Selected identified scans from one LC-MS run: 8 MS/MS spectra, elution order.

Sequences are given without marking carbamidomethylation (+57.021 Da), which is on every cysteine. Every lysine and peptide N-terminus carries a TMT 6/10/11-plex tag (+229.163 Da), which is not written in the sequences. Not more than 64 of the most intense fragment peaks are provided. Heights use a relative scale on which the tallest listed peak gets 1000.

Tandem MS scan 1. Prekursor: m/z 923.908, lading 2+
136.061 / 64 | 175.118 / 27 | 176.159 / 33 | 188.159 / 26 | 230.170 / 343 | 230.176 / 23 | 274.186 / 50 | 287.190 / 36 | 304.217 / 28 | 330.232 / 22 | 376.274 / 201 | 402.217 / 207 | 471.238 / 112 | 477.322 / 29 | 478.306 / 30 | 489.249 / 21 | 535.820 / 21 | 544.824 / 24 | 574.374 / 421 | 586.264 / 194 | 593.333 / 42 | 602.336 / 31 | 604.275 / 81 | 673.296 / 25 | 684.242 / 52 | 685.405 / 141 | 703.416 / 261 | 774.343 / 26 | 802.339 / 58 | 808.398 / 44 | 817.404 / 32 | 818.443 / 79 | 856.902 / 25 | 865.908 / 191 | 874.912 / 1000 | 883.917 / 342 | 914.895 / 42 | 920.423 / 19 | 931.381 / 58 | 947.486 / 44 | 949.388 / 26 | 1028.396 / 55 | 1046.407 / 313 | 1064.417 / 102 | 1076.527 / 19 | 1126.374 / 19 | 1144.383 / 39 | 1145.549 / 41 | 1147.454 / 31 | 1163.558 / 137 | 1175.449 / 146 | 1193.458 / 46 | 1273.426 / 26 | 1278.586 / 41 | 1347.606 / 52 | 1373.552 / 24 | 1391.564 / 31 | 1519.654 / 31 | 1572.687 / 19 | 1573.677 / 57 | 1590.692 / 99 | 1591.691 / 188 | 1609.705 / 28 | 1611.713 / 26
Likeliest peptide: GDS[Phospho]DSEEDEPTK
Certainty: fairly confident
Could also be: GDSDS[Phospho]EEDEPTK, doubtful
Intensity explained: 68% | Protein: Proline-rich protein PRCC (PRCC, Q92733) | Species: Homo sapiens | Stretches of unproven order: none
Labelled peaks (first sequence): cleaved tag = 230.170 | b1 = 287.190 | y1 = 376.274 | b2 = 402.217 | b3-H3PO4 = 471.238 | y2 = 477.322 | y3 = 574.374 | b4-H3PO4 = 586.264 | b5-H3PO4 = 673.296 | b4 = 684.242 | y4-H2O = 685.405 | y4 = 703.416 | b6-H3PO4 = 802.339 | y5 = 818.443 | p-H3PO4^2 = 874.912 | p-H2O^2 = 914.895 | b7-H3PO4 = 931.381 | y6 = 947.486 | b8-H3PO4 = 1046.407 | y7 = 1076.527 | b8-H2O = 1126.374 | b8 = 1144.383 | y8-H2O = 1145.549 | y8 = 1163.558 | b9-H3PO4 = 1175.449 | b9 = 1273.426 | y9 = 1278.586 | y10-H3PO4 = 1347.606 | b11-H3PO4 = 1373.552

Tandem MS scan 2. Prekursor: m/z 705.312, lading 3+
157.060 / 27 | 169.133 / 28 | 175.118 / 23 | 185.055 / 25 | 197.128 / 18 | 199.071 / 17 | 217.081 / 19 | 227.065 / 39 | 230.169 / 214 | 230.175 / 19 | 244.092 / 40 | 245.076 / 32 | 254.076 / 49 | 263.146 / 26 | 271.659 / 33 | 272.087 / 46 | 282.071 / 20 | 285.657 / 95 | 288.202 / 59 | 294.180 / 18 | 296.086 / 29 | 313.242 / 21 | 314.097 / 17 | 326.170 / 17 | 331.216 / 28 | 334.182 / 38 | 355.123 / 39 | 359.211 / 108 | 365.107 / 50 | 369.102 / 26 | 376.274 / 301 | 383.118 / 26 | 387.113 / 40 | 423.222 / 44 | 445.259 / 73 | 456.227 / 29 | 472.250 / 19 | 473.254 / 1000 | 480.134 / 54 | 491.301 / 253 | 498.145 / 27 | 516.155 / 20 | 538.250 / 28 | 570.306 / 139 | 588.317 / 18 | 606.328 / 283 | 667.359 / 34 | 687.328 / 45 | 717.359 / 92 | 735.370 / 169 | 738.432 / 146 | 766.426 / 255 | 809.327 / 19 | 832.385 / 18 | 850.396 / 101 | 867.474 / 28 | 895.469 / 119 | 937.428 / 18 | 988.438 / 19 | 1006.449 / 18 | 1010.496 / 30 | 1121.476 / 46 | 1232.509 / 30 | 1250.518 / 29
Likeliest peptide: ENPPVEDS[Phospho]SDEDDK
Certainty: fairly confident
Could also be: ENPPVEDSS[Phospho]DEDDK, doubtful
Intensity explained: 79% | Protein: Dolichyl-diphosphooligosaccharide--protein glycosyltransferase subunit STT3B (STT3B, Q8TCJ2) | Species: Homo sapiens | Stretches of unproven order: none
Labelled peaks (first sequence): internal-PV-CO = 169.133 | internal-PV = 197.128 | internal-ED-CO = 217.081 | internal-ED-H2O = 227.065 | cleaved tag = 230.169 | internal-ED = 245.076 | internal-PPV = 294.180 | internal-PVE = 326.170 | a1 = 331.216 | b1 = 359.211 | y1 = 376.274 | internal-PPVE = 423.222 | a2 = 445.259 | b2-NH3 = 456.227 | b2 = 473.254 | y2 = 491.301 | internal-PPVED = 538.250 | b3 = 570.306 | y3-H2O = 588.317 | y3 = 606.328 | b4 = 667.359 | y4-H2O = 717.359 | y4 = 735.370 | a5 = 738.432 | b5 = 766.426 | y5-H2O = 832.385 | y5 = 850.396 | a6 = 867.474 | b6 = 895.469 | y6 = 937.428 | y7-H3PO4 = 1006.449 | b7 = 1010.496 | y8-H3PO4 = 1121.476 | y9-H3PO4 = 1250.518

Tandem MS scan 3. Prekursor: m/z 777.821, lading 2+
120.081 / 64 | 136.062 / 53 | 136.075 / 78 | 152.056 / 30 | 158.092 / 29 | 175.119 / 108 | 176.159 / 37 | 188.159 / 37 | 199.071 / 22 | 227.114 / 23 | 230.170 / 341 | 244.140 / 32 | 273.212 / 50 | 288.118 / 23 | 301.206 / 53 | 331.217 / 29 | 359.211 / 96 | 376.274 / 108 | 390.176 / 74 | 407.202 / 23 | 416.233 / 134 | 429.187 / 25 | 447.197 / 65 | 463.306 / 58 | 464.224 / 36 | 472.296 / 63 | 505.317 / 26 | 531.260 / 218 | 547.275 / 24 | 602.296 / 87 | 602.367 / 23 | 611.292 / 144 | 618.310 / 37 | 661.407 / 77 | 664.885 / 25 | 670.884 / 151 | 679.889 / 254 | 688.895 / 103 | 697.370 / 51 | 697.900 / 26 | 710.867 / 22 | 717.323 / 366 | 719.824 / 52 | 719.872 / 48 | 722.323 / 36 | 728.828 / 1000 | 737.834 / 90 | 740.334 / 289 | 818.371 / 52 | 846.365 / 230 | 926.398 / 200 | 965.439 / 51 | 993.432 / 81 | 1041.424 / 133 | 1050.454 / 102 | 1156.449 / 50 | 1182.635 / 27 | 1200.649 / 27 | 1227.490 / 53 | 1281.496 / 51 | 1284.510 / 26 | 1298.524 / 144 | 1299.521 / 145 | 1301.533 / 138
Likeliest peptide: ADDADEFGYS[Phospho]R
Certainty: confident
Could also be: none found
Intensity explained: 62% | Protein: Staphylococcal nuclease domain-containing protein 1 (SND1, Q7KZF4) | Species: Homo sapiens | Stretches of unproven order: Y9-S10
Labelled peaks: immonium F = 120.081 | immonium Y = 136.075 | y1-NH3 = 158.092 | y1 = 175.119 | cleaved tag = 230.170 | y2-H3PO4 = 244.140 | a1 = 273.212 | b1 = 301.206 | y3-H3PO4 = 407.202 | b2 = 416.233 | y4-H3PO4 = 464.224 | b3 = 531.260 | b4 = 602.296 | y5-H3PO4 = 611.292 | b5 = 717.323 | p-H3PO4^2 = 728.828 | y6-H3PO4 = 740.334 | a6 = 818.371 | b6 = 846.365 | y8-H3PO4 = 926.398 | a7 = 965.439 | b7 = 993.432 | y9-H3PO4 = 1041.424 | b8 = 1050.454 | y10-H3PO4 = 1156.449

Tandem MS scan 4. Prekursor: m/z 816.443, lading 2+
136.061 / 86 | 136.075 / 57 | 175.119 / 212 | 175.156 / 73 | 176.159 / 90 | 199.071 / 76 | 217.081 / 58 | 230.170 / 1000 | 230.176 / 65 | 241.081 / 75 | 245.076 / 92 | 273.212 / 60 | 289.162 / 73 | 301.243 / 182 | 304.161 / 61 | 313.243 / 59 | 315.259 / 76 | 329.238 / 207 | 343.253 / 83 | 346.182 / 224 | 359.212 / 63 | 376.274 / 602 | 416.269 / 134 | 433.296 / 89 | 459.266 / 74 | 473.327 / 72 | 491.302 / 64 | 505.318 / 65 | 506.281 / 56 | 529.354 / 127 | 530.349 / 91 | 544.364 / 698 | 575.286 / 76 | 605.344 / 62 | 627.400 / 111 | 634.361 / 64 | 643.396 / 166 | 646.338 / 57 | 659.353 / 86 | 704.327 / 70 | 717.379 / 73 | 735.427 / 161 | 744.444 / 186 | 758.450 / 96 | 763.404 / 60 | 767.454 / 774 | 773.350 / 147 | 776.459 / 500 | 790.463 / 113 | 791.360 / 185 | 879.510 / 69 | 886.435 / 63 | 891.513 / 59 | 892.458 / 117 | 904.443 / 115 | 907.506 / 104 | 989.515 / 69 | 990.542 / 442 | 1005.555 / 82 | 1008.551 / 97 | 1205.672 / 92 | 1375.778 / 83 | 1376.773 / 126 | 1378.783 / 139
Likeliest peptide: VSLNTYT[Phospho]PAK
Certainty: confident
Could also be: none found
Intensity explained: 54% | Protein: Inositol hexakisphosphate and diphosphoinositol-pentakisphosphate kinase 2 (PPIP5K2, O43314) | Species: Homo sapiens | Stretches of unproven order: P8-A9
Labelled peaks: immonium Y = 136.075 | cleaved tag = 230.170 | a1 = 301.243 | b1 = 329.238 | y1 = 376.274 | b2 = 416.269 | b3 = 529.354 | y3 = 544.364 | y4-H3PO4 = 627.400 | b4 = 643.396 | b5 = 744.444 | p-H3PO4^2 = 767.454 | y5-H3PO4 = 790.463 | a6 = 879.510 | y6-H3PO4 = 891.513 | b6 = 907.506 | b7-H3PO4 = 990.542 | y7-H3PO4 = 1005.555 | y9-H3PO4 = 1205.672

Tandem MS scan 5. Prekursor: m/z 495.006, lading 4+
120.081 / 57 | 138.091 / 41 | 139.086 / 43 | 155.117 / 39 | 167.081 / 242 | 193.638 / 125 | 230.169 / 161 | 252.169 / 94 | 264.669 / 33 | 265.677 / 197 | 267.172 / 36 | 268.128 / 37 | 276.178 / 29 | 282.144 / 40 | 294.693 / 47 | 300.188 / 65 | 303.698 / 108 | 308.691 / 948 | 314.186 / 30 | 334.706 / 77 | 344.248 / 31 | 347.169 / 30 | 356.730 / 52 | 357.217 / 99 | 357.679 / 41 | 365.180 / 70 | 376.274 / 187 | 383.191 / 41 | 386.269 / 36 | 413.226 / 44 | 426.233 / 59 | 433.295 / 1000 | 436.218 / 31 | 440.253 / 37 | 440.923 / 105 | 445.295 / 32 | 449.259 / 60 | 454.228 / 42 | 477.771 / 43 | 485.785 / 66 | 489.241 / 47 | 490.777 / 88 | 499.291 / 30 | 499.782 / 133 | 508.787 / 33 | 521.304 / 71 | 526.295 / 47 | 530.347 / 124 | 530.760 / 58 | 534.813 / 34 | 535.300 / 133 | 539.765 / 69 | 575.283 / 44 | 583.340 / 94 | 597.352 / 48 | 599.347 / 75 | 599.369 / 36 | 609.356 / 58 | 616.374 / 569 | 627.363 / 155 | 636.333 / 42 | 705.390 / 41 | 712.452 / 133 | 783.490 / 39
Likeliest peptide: RFT[Phospho]PPSTALS[Phospho]PGK
Certainty: confident
Could also be: none found
Intensity explained: 69% | Protein: Runt-related transcription factor 1 (RUNX1, Q01196) | Species: Homo sapiens | Stretches of unproven order: P4-S10
Labelled peaks: immonium F = 120.081 | b1^2 = 193.638 | cleaved tag = 230.169 | y3^2 = 265.677 | b2^2 = 267.172 | internal-PPS = 282.144 | y4-H3PO4^2 = 300.188 | b3-H3PO4^2 = 308.691 | y5-H3PO4^2 = 356.730 | b4-H3PO4^2 = 357.217 | b3^2 = 357.679 | y1 = 376.274 | internal-PPST = 383.191 | b1 = 386.269 | y2 = 433.295 | b6-H3PO4^2 = 449.259 | internal-PPSTA = 454.228 | b6-H2O^2 = 489.241 | b7-H3PO4^2 = 499.782 | y3 = 530.347 | y9-H3PO4^2 = 534.813 | b8-H3PO4^2 = 535.300 | b7-H2O^2 = 539.765 | b8-H2O^2 = 575.283 | y10-H3PO4^2 = 583.340 | y4-H3PO4 = 599.369 | b3-H3PO4 = 616.374 | y5-H3PO4 = 712.452 | y6-H3PO4 = 783.490

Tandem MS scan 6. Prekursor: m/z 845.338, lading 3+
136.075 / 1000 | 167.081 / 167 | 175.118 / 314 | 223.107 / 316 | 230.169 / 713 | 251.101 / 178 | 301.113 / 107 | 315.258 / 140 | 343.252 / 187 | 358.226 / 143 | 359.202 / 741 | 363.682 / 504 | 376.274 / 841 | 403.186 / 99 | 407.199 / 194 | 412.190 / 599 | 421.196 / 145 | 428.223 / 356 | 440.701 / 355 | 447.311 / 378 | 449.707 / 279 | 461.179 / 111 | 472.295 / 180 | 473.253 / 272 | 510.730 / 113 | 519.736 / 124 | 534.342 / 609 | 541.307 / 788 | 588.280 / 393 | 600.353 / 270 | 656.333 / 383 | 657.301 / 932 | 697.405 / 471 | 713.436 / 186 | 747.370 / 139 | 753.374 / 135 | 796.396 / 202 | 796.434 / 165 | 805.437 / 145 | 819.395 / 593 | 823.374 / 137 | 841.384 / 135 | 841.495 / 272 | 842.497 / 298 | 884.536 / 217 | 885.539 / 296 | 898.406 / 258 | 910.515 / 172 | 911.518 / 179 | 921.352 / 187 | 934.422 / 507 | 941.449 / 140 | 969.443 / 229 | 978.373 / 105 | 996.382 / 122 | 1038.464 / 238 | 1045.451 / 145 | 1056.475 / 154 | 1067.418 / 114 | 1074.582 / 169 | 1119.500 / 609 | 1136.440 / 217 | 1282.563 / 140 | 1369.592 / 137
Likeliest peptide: QDDS[Phospho]PSGASYGQDYDLS[Phospho]PSR
Certainty: confident
Could also be: none found
Intensity explained: 53% | Protein: Cyclin-dependent kinase 12 (CDK12, Q9NYV4) | Species: Homo sapiens | Stretches of unproven order: S4-G7, S9-S17, P18-S19
Labelled peaks: immonium Y = 136.075 | y1 = 175.118 | internal-SY-CO = 223.107 | cleaved tag = 230.169 | internal-SY = 251.101 | internal-GQD = 301.113 | b1 = 358.226 | y3 = 359.202 | y4-H3PO4 = 428.223 | b2 = 473.253 | y5-H3PO4 = 541.307 | b3 = 588.280 | y6-H3PO4 = 656.333 | b4-H3PO4 = 657.301 | y7-H3PO4 = 819.395 | b6-H3PO4 = 841.384 | b7-H3PO4 = 898.406 | b6-H2O = 921.352 | y8-H3PO4 = 934.422 | b8-H3PO4 = 969.443 | b7-H2O = 978.373 | b7 = 996.382 | b9-H3PO4 = 1056.475 | b8 = 1067.418 | y10-H3PO4 = 1119.500 | b9-H2O = 1136.440 | y11-H3PO4 = 1282.563 | y12-H3PO4 = 1369.592

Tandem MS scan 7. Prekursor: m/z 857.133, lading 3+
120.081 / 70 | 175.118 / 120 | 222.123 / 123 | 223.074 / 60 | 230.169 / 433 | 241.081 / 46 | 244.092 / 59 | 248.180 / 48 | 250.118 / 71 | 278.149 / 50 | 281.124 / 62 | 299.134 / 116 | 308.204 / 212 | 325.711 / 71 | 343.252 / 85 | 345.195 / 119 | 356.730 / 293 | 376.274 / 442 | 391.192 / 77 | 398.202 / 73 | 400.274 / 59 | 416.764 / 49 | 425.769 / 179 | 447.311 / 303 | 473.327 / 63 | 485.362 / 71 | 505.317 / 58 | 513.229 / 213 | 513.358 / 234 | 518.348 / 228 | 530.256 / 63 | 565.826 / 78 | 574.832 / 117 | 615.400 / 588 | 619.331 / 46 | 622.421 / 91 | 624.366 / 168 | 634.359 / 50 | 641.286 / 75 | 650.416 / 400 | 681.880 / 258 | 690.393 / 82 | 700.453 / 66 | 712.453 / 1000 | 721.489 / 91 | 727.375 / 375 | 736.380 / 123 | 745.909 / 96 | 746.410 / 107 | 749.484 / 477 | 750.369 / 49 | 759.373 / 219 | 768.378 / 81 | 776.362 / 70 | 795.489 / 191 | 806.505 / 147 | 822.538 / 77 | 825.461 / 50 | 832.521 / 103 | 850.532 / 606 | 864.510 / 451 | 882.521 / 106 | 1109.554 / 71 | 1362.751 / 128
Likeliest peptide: LGLHVTPSNVDQVST[Phospho]PPAAK
Certainty: fairly confident
Could also be: LGLHVTPSNVDQVS[Phospho]TPPAAK, doubtful
Intensity explained: 76% | Protein: Bromodomain adjacent to zinc finger domain protein 1A (BAZ1A, Q9NRL2) | Species: Homo sapiens | Stretches of unproven order: P7-S8, V13-T15
Labelled peaks (first sequence): cleaved tag = 230.169 | internal-DQ = 244.092 | internal-PSN-H2O = 281.124 | internal-PSN = 299.134 | y4^2 = 308.204 | b4^2 = 325.711 | b1 = 343.252 | y5^2 = 356.730 | y1 = 376.274 | internal-PSNV = 398.202 | b2 = 400.274 | b6-H2O^2 = 416.764 | b6^2 = 425.769 | y2 = 447.311 | a3 = 485.362 | internal-PSNVD = 513.229 | b3 = 513.358 | y3 = 518.348 | b9-H2O^2 = 565.826 | b9^2 = 574.832 | y4 = 615.400 | a4 = 622.421 | b10^2 = 624.366 | internal-PSNVDQ = 641.286 | b4 = 650.416 | b11^2 = 681.880 | y5 = 712.453 | a5 = 721.489 | b12^2 = 745.909 | b12^2 iso1 = 746.410 | b5 = 749.484 | y12-H2O^2 = 759.373 | y12^2 = 768.378 | y6-H3PO4 = 795.489 | a6 = 822.538 | b6-H2O = 832.521 | b6 = 850.532 | y7-H3PO4 = 882.521 | b11 = 1362.751

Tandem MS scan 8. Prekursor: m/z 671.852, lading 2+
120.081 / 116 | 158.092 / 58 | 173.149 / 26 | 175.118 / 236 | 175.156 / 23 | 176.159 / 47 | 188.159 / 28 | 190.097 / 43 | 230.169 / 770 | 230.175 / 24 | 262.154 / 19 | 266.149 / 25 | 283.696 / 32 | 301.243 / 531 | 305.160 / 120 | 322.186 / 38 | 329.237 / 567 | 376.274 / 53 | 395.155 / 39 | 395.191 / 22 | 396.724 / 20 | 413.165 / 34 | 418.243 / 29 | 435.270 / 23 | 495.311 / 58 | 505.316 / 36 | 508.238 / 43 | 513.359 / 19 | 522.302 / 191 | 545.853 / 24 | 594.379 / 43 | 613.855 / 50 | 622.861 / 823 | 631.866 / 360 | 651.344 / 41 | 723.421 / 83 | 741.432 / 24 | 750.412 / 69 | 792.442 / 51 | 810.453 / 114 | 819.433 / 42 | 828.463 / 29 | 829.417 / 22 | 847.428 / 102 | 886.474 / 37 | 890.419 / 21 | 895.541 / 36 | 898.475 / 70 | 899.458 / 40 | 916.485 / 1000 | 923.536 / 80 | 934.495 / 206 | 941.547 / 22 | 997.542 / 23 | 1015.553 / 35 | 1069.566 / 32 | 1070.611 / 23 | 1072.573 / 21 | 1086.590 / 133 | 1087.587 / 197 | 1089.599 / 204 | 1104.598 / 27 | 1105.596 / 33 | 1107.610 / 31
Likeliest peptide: VPS[Phospho]VESLFR
Certainty: confident
Could also be: none found
Intensity explained: 68% | Protein: Golgin subfamily A member 4 (GOLGA4, Q13439) | Species: Homo sapiens | Stretches of unproven order: P2-S3
Labelled peaks: immonium F = 120.081 | y1-NH3 = 158.092 | y1 = 175.118 | cleaved tag = 230.169 | a1 = 301.243 | y2-NH3 = 305.160 | y2 = 322.186 | b1 = 329.237 | y3-NH3 = 418.243 | y3 = 435.270 | b3-H3PO4 = 495.311 | y4 = 522.302 | b4-H3PO4 = 594.379 | p-H3PO4^2 = 622.861 | y5 = 651.344 | b5-H3PO4 = 723.421 | y6 = 750.412 | b6-H3PO4 = 810.453 | y7-H3PO4 = 819.433 | b6-H2O = 890.419 | y8-H3PO4 = 916.485 | b7-H3PO4 = 923.536 | b8-H3PO4 = 1070.611

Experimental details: Taxon: Homo sapiens. Cleaved with trypsin. Note that the data were acquired on Q Exactive Plus with HCD fragmentation.